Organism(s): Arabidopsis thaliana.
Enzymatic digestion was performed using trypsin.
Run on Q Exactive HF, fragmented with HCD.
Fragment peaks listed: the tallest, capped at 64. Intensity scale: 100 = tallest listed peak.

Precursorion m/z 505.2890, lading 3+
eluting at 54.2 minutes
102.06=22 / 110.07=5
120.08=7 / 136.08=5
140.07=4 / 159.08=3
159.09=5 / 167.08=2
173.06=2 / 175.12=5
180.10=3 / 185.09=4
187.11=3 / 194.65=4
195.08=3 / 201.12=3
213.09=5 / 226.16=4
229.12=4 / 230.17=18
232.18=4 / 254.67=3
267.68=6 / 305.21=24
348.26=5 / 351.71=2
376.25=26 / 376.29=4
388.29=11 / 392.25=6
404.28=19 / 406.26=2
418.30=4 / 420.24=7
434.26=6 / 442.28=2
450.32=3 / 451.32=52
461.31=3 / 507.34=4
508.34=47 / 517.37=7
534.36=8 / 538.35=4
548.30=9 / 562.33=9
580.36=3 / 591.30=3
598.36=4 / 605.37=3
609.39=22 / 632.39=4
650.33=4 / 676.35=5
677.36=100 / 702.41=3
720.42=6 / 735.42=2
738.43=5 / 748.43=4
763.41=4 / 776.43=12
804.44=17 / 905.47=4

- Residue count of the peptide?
  8 residues.

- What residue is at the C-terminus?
  Lysine, written K.

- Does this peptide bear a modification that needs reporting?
  Yes, this peptide has a TMTpro tag on the N-terminus and a TMTpro tag on K8.

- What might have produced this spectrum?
  #1 [TMTpro]-AWDVETGK[TMTpro] [99%]

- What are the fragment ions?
  677.36	b3
451.32	y1
508.34	y2
376.25	b1
305.21	tag ion
102.06	imm. E
609.39	y3
776.43	b4
562.33	b2
720.42	y4-H2O
738.43	y4
348.26	a1
159.09	imm. W
229.12	internal VE
226.16	y1++
748.43	a4
905.47	b5
159.08	internal TG
201.12	internal VE-CO
254.67	y2++

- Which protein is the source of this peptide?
  At2g43770 (At2g43770, O22826), residues 122 to 129; it is shared, with other genes numbering 1.

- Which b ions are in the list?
  b1, b2, b3, b4 and b5.

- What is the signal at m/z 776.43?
  mz=776.43; ion=b4; description=the first 4 residues (AWDV), charge 1+